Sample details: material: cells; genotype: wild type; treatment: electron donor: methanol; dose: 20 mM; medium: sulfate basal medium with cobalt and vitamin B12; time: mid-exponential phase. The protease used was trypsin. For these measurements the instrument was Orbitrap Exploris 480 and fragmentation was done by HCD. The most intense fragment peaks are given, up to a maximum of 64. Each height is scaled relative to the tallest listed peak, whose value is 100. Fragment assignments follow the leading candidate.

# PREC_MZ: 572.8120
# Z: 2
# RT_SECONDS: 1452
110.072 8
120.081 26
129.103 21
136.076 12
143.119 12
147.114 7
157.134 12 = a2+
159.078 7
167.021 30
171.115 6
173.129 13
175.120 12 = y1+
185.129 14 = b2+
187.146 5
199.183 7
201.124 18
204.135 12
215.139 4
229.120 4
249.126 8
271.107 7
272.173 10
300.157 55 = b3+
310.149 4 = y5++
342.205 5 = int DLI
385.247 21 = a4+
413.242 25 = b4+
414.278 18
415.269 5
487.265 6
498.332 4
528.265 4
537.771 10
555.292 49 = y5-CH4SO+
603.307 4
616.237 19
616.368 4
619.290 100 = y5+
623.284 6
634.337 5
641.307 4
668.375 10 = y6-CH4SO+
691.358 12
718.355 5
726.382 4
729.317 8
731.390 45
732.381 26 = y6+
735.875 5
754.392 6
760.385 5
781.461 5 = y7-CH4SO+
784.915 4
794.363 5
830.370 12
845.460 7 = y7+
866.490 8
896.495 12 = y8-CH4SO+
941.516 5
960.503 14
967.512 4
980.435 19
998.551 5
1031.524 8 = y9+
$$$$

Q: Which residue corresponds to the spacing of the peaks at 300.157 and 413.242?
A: Difference 113.085, in line with leucine or isoleucine (L/I) (residue mass 113.084).

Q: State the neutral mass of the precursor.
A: A neutral mass of 1143.609 Da follows from (m/z − 1.00728) × 2.

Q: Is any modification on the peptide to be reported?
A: Yes, this peptide has oxidation on M8.

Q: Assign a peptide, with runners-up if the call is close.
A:
1. IADLIPAM[Oxidation]ER (prob. 98%)

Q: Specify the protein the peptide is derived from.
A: VCBS repeat-containing protein (C3Y92_03105, A0A4P6HGS3, Solidesulfovibrio carbinolicus), residues 131 to 140.

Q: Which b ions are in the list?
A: b2, b3 and b4.

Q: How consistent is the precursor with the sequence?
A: Theoretical m/z = 572.8052, thus error = +11.9 ppm.